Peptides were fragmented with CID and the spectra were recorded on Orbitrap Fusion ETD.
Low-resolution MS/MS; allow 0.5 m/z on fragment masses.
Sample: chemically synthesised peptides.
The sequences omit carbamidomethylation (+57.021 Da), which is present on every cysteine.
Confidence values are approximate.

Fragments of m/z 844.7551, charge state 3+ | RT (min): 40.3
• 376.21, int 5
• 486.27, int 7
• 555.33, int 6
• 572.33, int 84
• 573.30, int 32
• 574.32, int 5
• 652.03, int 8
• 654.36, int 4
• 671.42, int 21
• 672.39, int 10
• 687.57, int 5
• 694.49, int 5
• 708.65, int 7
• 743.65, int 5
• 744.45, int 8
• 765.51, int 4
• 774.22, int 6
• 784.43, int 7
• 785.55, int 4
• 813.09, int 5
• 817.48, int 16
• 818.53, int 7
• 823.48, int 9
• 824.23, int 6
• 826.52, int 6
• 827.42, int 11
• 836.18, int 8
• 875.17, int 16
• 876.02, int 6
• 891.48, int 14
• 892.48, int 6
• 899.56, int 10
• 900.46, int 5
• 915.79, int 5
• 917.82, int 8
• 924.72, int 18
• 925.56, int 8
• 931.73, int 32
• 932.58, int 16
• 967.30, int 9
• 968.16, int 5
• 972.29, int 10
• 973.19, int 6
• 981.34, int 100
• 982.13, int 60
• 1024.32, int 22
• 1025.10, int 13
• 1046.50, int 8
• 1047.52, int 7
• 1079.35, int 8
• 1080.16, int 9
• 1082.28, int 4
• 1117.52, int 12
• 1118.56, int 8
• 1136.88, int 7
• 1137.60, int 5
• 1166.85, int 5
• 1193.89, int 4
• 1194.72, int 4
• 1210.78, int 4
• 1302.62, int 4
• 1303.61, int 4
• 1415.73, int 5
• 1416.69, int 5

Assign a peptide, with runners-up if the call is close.
ISGLDPHQQYYIAM[Oxidation]DIVPVDNK
Confidence: 0.99

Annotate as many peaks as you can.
[(376.21, "y3+"), (572.33, "y5+"), (671.42, "y6+"), (784.43, "y7+"), (899.56, "y8+"), (1046.50, "y9+"), (1117.52, "y10+"), (1024.32, "y17++"), (486.27, "b5+"), (1302.62, "b11+"), (652.03, "b11++"), (1415.73, "b12+"), (817.48, "b14++"), (875.17, "b15++"), (931.73, "b16++"), (981.34, "b17++"), (1079.35, "b19++"), (654.36, "y6-NH3+"), (972.29, "b17-H2O++"), (573.30, "y5+ isotope"), (672.39, "y6+ isotope"), (785.55, "y7+ isotope"), (900.46, "y8+ isotope"), (1047.52, "y9+ isotope"), (1118.56, "y10+ isotope"), (1416.69, "b12+ isotope")]

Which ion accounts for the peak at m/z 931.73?
m/z 931.73 = b16++; the first 16 residues (ISGLDPHQQYYIAMDI), charge 2+.

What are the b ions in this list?
b5, b11, b12, b14, b15, b16, b17 and b19.

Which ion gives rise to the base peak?
m/z 981.34 is identified as b17++, representing the first 17 residues (ISGLDPHQQYYIAMDIV), charge 2+.